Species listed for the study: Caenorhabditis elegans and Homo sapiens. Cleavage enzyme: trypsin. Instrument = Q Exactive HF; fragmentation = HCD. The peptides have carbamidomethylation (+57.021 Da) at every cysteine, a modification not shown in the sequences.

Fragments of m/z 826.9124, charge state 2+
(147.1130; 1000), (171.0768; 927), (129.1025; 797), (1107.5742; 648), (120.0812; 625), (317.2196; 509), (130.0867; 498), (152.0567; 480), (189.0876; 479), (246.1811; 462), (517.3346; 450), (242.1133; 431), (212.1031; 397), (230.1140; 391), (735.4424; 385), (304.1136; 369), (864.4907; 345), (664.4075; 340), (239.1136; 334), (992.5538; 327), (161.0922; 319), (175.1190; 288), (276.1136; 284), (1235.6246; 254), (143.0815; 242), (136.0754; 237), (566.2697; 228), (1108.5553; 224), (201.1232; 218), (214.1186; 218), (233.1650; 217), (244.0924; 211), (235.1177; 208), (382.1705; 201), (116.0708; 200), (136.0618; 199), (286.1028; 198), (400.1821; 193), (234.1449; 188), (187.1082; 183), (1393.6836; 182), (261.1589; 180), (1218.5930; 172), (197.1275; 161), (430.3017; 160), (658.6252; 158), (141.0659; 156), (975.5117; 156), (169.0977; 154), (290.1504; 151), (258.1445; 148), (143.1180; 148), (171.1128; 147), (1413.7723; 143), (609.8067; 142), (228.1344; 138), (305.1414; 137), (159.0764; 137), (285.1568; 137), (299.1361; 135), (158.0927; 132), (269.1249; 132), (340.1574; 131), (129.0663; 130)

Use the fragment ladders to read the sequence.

Precursor record: m/z 826.9124 | charge 2+ | neutral mass 1651.810 Da.

The y series goes from the C-terminus, and its starting value is water plus a proton (19.018):
y1 147.1130: +128.0952 = K
y2 246.1811: +99.0681 = V
y3 317.2196: +71.0385 = A
y4 430.3017: +113.0821 = L/I
y5 517.3346: +87.0329 = S
y6 664.4075: +147.0729 = F
y7 735.4424: +71.0349 = A
y8 864.4907: +129.0483 = E
y9 992.5538: +128.0631 = Q
y10 1107.5742: +115.0204 = D
y11 1235.6246: +128.0504 = Q
y13 1393.6836: +158.0590 = a gap that could be A + S, or G + T
Remaining mass between the last y ion and MH+: 259.13 = a gap that could be K + M

Result: (259.13 Da)(158.0590 Da)QDQEAFSLAVK, incomplete where a mass is shown. Read L as L or I.

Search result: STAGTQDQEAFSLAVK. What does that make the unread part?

STA accounts for the 259.13 gap (calc. 259.117).
GT accounts for the 158.0590 gap (calc. 158.069).
Its calculated mass is 1651.805 Da, and the precursor gives 1651.810.

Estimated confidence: 0.99
Labelled peaks:
  120.0812 imm. F
  129.0663 int. AG
  129.1025 y1-H2O
  130.0867 y1-NH3
  141.0659 int. GT-H2O
  143.1180 int. AV-CO
  147.1130 y1
  159.0764 int. GT
  161.0922 a2
  171.0768 b2-H2O
  171.1128 int. AV
  189.0876 b2
  201.1232 int. SL
  212.1031 int. TQ-H2O
  230.1140 int. TQ
  242.1133 b3-H2O
  244.0924 int. QD
  246.1811 y2
  299.1361 b4-H2O
  317.2196 y3
  400.1821 b5-H2O
  430.3017 y4
  517.3346 y5
  609.8067 y11-NH3++
  664.4075 y6
  735.4424 y7
  864.4907 y8
  975.5117 y9-NH3
  992.5538 y9
  1107.5742 y10
  1218.5930 y11-NH3
  1235.6246 y11
  1393.6836 y13